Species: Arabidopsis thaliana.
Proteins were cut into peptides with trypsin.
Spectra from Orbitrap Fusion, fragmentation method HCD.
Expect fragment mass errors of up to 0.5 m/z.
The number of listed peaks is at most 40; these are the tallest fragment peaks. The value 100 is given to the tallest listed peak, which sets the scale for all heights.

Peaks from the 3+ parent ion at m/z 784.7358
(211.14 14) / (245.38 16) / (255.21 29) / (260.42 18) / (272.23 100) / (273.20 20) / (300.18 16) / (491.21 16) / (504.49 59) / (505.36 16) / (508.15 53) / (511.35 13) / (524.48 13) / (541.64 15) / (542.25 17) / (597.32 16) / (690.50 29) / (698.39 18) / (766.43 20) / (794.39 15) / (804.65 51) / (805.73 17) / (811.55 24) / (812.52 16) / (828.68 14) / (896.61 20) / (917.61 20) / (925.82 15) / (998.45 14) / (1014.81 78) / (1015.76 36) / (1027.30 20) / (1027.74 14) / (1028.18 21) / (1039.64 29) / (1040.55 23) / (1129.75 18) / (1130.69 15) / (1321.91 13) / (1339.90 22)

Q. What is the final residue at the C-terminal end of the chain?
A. Lysine, symbol K.

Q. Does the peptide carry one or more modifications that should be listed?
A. No reportable modification.

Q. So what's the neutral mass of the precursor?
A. 2351.186 Da, i.e. (m/z − 1.00728) × 3.

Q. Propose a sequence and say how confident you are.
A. WIGSSNHNTLLDPLNGEPFIK, near certain

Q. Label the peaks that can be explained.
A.
260.42: y2 +IK
504.49: y4 +PF
690.50: y6 +GE
804.65: y7 +N
917.61: y8 +L
1014.81: y9 +P
508.15: y9(2+)
1129.75: y10 +D
1027.30: y19(2+)
300.18: b2 +WI
896.61: b8
272.23: a2
505.36: y4+i
805.73: y7+i
1015.76: y9+i
1130.69: y10+i

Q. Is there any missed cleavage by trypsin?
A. Zero.